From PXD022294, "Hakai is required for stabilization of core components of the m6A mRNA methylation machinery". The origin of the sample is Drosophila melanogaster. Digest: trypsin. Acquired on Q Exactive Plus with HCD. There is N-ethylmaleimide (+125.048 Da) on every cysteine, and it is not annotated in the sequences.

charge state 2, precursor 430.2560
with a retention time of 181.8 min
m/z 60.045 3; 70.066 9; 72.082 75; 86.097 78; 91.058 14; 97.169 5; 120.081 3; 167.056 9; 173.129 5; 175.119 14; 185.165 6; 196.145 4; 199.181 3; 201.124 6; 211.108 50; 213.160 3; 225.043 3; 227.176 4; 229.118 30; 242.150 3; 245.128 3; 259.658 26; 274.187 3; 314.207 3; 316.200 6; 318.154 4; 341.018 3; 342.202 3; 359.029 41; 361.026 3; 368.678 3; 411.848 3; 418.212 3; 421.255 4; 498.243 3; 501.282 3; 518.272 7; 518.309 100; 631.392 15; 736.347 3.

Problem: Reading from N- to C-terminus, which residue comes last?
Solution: R, arginine.

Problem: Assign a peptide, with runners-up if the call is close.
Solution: (ac)-SVLPFVR (high, 99%)

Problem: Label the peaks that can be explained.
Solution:
y(1): 175.119
y(2): 274.187
y(3): 421.255
y(4): 518.309
y(4) 2+: 259.658
y(5): 631.392
y(5) 2+: 316.200
b(2): 229.118
b(3): 342.202
y(4)-NH3: 501.282
b(2)-H2O: 211.108
a(2): 201.124
a(3): 314.207
VL-CO internal: 185.165
VL internal: 213.160
PF internal: 245.128
imm S: 60.045
imm P: 70.066
imm V: 72.082
imm L/I: 86.097
imm F: 120.081

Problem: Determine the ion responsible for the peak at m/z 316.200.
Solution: The ion at m/z 316.200 is y(5) 2+, corresponding to the last 5 residues (LPFVR), charge 2+.

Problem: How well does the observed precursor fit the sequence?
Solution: Theoretical m/z 430.2554; mass error +1.3 ppm.

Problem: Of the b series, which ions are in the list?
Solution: b2 and b3.